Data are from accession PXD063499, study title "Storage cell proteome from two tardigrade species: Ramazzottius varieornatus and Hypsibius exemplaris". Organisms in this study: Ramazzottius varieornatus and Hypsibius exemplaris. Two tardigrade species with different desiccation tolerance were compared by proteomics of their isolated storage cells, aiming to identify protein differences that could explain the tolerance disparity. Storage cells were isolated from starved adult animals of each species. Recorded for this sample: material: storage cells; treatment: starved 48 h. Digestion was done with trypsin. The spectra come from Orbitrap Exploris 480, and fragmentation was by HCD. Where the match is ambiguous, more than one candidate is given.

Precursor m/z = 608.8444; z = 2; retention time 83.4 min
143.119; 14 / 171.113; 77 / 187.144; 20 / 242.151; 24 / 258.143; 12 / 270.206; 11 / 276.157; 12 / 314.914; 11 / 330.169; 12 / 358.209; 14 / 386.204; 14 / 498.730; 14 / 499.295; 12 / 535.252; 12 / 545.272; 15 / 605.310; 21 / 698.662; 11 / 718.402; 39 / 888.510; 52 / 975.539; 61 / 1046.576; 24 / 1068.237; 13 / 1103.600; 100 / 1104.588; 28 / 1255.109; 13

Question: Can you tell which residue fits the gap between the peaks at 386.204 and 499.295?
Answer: The spacing of 113.091 matches leucine or isoleucine (L/I), whose residue mass is 113.084.

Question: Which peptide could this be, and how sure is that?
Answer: IGASGLLTDIEK
Confidence: almost certain, 99%

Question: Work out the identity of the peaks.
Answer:
mz,ion
143.12,a2
171.11,b2
242.15,b3
258.14,y2-H2O
276.16,y2
330.17,internal-LTD
358.21,a5
386.20,b5
499.30,b6
605.31,y5
718.40,y6
888.51,y8
975.54,y9
1046.58,y10
1103.60,y11

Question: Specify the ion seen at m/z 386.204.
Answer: The ion b5 gives the peak at m/z 386.204; it corresponds to the first 5 residues (IGASG), charge 1+.